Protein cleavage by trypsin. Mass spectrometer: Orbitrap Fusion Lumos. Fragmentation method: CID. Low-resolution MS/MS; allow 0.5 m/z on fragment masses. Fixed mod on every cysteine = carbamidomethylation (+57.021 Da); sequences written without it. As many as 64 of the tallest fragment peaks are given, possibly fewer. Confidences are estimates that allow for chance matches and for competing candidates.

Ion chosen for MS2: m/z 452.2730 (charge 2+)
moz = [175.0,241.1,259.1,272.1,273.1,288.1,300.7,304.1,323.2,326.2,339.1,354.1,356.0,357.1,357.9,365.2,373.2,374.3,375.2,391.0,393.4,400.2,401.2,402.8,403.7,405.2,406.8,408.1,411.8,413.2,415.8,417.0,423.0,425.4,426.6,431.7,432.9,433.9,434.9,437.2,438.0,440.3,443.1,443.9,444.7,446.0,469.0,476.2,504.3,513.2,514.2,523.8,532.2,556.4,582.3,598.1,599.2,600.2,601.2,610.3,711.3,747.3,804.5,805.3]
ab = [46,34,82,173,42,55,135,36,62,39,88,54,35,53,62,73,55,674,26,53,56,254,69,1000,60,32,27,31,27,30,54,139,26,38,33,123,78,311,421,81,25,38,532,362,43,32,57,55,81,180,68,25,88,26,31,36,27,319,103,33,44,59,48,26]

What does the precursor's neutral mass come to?
That works out to 902.531 Da: (m/z − 1.00728) × 2.

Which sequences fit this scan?
VGFSLKPR
Probability correct: 99%
Not ruled out: none close

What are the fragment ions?
175.0 y1 | 272.1 y2 | 400.2 y3 | 513.2 y4 | 600.2 y5 | 300.7 y5^2 | 747.3 y6 | 374.3 y6^2 | 804.5 y7 | 402.8 y7^2 | 304.1 b3 | 504.3 b5 | 582.3 y5-H2O | 373.2 b4-H2O | 476.2 a5 | 443.1 prec-H2O^2 | 401.2 y3 13C | 514.2 y4 13C | 601.2 y5 13C | 805.3 y7 13C

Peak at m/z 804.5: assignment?
m/z 804.5 represents y7, namely the last 7 residues (GFSLKPR), charge 1+.

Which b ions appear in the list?
b3 and b5.